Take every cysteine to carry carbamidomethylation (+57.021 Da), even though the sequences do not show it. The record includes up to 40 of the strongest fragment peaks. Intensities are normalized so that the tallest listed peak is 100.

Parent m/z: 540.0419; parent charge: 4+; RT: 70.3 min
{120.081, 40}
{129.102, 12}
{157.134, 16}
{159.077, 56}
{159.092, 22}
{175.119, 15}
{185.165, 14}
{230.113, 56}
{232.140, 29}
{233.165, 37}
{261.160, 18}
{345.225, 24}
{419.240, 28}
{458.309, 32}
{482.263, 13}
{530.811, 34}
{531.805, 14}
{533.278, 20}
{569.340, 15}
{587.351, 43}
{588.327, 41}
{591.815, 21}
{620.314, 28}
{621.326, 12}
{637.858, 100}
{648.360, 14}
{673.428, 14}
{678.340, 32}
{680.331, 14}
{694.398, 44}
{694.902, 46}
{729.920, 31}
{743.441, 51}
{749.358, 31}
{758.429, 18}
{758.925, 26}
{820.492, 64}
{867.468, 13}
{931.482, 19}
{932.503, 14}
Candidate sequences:
#1 RKDPELWASVLLESNPFR (highly likely, 90%)
Intensity explained: 19%
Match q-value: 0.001
Stretches of unproven order: R1-V10, P16-F17
Fragment matches:
* 120.081 = F immonium
* 159.092 = W immonium
* 175.119 = y1
* 419.240 = y3
* 533.278 = y4
* 591.815 = b10^2+
* 620.314 = y5
* 648.360 = b11^2+
* 749.358 = y6

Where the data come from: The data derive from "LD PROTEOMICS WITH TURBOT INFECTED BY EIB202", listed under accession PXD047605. The sample analysed here came from Scophthalmus maximus. Sample details: material: liver lipid droplets; time: 48 hours post-injection; treatment: PBS injection (control). Enzyme: trypsin. Acquired on Q Exactive HF with HCD.